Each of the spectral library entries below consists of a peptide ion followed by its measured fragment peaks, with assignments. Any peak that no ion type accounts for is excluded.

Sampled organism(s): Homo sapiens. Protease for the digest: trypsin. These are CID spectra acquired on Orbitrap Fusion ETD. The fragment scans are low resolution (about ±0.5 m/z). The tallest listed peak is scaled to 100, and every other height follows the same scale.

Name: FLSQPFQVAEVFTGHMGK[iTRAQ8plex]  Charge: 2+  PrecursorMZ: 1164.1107
	639.5 [28%] = y3
	776.4 [24%] = y4
	804.5 [14%] = y12++
	833.4 [37%] = y5
	917.5 [21%] = y6-NH3 or y14-H2O++
	926.5 [78%] = y14++
	934.5 [35%] = y6
	935.5 [21%] = y6 isotope
	947.5 [24%] = b8
	990.6 [22%] = y15++ or a9
	1034.5 [64%] = y16++
	1081.6 [100%] = y7
	1082.5 [29%] = y7 isotope
	1147.5 [15%] = b10
	1155.0 [15%] = precursor-H2O++
	1180.6 [50%] = y8
	1380.8 [77%] = y10
	1381.7 [35%] = y10 isotope
	1479.8 [21%] = y11
	1852.0 [24%] = y14
	1853.0 [20%] = y14 isotope
Est. probability: 0.99